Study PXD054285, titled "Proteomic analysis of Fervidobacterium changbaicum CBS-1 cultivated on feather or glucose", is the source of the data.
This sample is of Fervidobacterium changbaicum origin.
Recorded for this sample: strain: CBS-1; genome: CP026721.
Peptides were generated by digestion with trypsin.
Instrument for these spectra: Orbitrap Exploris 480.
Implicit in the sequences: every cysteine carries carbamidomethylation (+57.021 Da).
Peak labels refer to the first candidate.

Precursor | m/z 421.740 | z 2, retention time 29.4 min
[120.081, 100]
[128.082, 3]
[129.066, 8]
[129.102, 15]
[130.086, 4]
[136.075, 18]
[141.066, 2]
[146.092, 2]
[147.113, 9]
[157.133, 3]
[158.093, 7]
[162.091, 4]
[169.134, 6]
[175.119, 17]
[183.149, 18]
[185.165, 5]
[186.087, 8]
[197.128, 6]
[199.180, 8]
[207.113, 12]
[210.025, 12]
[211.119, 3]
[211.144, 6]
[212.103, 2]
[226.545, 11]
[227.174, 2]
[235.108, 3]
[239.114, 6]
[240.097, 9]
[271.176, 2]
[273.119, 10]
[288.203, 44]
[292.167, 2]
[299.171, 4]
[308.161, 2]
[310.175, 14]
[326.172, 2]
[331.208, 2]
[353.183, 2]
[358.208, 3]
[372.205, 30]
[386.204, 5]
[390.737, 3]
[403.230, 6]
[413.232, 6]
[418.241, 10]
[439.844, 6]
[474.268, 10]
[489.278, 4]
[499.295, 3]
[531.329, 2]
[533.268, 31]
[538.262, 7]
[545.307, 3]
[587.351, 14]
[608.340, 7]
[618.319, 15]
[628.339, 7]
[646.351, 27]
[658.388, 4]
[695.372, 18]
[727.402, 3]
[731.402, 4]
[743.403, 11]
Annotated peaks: 175.119: y1, 331.208: y3, 418.241: y4, 533.268: y5, 646.351: y6, 743.403: y7, 372.205: y7^2, 197.128: b2, 158.093: y1-17, 628.339: y6-18, 169.134: a2, 326.172: internal PLD
Proposed sequence: VPLDSVGR, confident
Mods: none
Elemental formula: C36H63N11O12
Monoisotopic mass: 841.4658 Da
Explained intensity: 25%
Bond coverage: 6 of 7
Source protein: Diguanylate cyclase (CBS1_08355, A0ABX5QT80)
Location: 134-141
Order taken from the database: V6-G7